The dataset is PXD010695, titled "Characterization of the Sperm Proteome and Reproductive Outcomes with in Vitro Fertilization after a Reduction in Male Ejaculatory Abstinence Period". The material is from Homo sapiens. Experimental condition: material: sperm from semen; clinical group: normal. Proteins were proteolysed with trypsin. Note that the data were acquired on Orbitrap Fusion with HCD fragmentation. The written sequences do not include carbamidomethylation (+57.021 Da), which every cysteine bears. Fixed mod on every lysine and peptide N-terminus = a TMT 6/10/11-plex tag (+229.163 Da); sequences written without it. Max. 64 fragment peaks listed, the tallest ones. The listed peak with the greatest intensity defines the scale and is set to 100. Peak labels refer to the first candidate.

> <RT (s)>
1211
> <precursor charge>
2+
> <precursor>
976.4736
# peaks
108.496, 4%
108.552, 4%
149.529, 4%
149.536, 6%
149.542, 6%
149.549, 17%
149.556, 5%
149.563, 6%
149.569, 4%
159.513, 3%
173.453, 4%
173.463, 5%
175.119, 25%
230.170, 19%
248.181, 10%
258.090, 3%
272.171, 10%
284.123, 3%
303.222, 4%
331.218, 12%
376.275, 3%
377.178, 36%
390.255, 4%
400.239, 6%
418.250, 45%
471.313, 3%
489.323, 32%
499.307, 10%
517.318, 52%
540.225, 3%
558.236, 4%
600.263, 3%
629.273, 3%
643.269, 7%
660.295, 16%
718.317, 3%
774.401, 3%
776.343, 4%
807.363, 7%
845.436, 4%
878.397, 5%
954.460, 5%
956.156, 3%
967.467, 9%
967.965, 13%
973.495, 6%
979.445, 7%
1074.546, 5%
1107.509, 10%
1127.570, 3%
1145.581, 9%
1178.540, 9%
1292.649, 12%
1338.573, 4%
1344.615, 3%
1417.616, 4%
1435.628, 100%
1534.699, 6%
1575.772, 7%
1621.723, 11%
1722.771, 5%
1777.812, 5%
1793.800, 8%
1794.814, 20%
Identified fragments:
ion	m/z
y1	175.119
y3	377.178
y6	660.295
y7	807.363
y8	878.397
y9	979.445
y11	1107.509
y12	1178.540
y13	1338.573
y14	1435.628
y14++	718.317
y15	1534.699
y16	1621.723
b1	331.218
b2	418.250
b3	517.318
b5	774.401
b6	845.436
b8	973.495
b9	1074.546
b10	1145.581
b11	1292.649
b14	1575.772
b16	1777.812
y6-NH3	643.269
y14-H2O	1417.616
b2-H2O	400.239
b3-H2O	499.307
b10-H2O	1127.570
a1	303.222
a2	390.255
a3	489.323
precursor-H2O++	967.467
precursor-NH3++	967.965
int PC	258.090
int PAD	284.123
int PCAGAT	558.236
tag ion	230.170
Proposed peptide: TSVPCAGATAFPADSDR
Match probability: 99%
Calculated mass: 1950.9308 Da
Share of listed intensity explained: 78%
Cleavages seen: 12 of 16
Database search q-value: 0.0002
Observed mass: 1950.933 Da